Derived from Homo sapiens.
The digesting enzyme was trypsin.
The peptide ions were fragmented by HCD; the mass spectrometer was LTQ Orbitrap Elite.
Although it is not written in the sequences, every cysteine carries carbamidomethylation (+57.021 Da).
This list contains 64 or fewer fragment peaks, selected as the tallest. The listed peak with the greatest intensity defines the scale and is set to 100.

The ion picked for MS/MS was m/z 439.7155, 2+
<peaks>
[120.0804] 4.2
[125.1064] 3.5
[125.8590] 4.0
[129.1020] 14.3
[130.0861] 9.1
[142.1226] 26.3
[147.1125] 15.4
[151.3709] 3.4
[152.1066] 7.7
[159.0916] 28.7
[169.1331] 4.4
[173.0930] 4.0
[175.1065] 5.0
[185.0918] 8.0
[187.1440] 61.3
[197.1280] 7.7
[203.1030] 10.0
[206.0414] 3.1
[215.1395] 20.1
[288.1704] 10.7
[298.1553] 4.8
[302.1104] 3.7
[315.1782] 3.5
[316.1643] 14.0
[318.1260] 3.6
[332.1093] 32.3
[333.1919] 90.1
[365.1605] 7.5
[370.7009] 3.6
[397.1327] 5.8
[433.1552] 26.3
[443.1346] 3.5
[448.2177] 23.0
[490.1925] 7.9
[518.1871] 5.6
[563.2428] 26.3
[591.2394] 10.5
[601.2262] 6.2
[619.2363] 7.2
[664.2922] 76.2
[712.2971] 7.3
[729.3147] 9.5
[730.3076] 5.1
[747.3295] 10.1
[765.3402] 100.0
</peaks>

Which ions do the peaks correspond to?
147.1125: y1
333.1919: y2
448.2177: y3
563.2428: y4
664.2922: y5
765.3402: y6
215.1395: b2
129.1020: y1-H2O
130.0861: y1-NH3
315.1782: y2-H2O
316.1643: y2-NH3
747.3295: y6-H2O
197.1280: b2-H2O
187.1440: a2
175.1065: int(TT-CO)
185.0918: int(TT-H2O)
203.1030: int(TT)
302.1104: int(DW)
332.1093: int(TDD)
433.1552: int(TTDD)
518.1871: int(TDDW)
159.0916: imm. W

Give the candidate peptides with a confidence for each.
ITTDDWK, 0.99

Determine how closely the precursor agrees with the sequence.
Using the theoretical m/z of 439.7164, one obtains an error of -1.9 ppm.

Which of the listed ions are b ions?
b2.

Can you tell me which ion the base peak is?
The ion at m/z 765.3402 is y6, corresponding to the last 6 residues (TTDDWK), charge 1+.

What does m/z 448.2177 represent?
m/z: 448.2177 | Ion: y3 | Description: the last 3 residues (DWK), charge 1+